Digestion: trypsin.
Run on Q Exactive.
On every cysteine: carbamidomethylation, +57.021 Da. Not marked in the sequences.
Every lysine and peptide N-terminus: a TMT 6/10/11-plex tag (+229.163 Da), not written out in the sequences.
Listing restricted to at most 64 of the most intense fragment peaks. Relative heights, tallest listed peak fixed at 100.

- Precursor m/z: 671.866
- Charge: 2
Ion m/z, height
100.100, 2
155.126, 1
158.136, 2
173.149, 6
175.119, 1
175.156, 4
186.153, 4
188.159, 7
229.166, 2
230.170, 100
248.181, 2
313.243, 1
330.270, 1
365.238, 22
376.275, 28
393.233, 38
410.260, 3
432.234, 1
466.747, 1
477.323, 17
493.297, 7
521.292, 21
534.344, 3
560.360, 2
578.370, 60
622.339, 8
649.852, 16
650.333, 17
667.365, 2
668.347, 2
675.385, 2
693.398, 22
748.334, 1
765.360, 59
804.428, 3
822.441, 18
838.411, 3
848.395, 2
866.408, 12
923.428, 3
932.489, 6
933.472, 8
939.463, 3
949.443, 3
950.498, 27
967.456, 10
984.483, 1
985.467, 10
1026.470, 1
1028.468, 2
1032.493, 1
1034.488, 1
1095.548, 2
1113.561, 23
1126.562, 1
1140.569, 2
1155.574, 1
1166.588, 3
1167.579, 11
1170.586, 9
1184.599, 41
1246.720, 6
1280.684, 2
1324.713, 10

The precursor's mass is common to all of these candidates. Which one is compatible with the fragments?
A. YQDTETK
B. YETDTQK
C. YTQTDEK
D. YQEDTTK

Candidate D, YQEDTTK.

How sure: secure
Annotated peaks: intact tag (230.170); a1+ (365.238); y1+ (376.275); b1+ (393.233); y6-H2O++ (466.747); y2+ (477.323); a2+ (493.297); b2+ (521.292); y3-H2O+ (560.360); y3+ (578.370); a3+ (622.339); b3+ (650.333); y4-H2O+ (675.385); y4+ (693.398); b4-NH3+ (748.334); b4+ (765.360); y5-H2O+ (804.428); y5+ (822.441); a5+ (838.411); b5-H2O+ (848.395); b5+ (866.408); y6-H2O+ (932.489); y6-NH3+ (933.472); a6+ (939.463); b6-H2O+ (949.443); y6+ (950.498); b6+ (967.456)